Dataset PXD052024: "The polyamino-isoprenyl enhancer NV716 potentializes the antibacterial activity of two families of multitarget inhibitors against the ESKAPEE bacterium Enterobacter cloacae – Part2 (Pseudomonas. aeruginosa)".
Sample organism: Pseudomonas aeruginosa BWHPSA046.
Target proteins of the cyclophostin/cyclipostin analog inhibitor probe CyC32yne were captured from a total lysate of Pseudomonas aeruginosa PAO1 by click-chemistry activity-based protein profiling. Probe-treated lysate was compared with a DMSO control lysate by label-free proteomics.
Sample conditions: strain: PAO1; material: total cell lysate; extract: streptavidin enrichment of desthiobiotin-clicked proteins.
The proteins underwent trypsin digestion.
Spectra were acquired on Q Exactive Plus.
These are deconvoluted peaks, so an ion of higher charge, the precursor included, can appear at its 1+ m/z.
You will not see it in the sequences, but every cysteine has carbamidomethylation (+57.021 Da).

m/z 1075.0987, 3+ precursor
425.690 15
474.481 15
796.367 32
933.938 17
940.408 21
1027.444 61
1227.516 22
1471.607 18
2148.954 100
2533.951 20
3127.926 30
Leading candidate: GGSGGSHGGGSGFGGESGGSYGGGEEASGSGGGYGGGSGK (confidence 0.60)
Annotation: 796.367: y10, 940.408: y12, 1027.444: y13, 1227.516: y15